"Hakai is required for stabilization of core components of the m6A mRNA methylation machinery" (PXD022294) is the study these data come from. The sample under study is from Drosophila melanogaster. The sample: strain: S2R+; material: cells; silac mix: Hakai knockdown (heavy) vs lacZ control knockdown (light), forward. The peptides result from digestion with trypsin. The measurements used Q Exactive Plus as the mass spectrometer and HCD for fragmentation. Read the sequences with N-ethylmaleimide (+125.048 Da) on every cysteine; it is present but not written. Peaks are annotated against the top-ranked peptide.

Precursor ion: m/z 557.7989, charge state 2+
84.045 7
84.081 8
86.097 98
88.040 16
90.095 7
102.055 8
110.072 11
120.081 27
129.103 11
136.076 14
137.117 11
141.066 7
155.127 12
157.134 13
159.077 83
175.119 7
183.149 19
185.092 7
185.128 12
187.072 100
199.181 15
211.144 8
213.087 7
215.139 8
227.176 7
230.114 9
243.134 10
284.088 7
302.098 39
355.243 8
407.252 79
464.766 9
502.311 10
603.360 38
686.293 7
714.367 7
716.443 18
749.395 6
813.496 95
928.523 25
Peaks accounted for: 155.127 is y1, 355.243 is y3, 502.311 is y4, 603.360 is y5, 716.443 is y6, 813.496 is y7, 407.252 is y7++, 928.523 is y8, 464.766 is y8++, 187.072 is b2, 302.098 is b3, 137.117 is y1-H2O, 284.088 is b3-H2O, 88.040 is a1, 159.077 is a2, 183.149 is PI-CO internal, 185.092 is DP-CO internal, 211.144 is PI internal, 213.087 is DP internal, 215.139 is IT internal, 86.097 is imm(L/I), 120.081 is imm(F)
Peptide call: DADPITFSLK[Label:13C(6)15N(2)]
Match confidence: 99%
Formula: C44[13C]6H79N9[15N]2O17
Calculated mass: 1113.5797 Da
Error: +3.1 ppm
Bonds covered: 7 of 9
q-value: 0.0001
Protein: Coronin (coro, A0A0B4KEJ7)
Residues: 382-391
Precursor neutral mass: 1113.583 Da
Order not fixed by the main ion series: D1-A2, S8-L9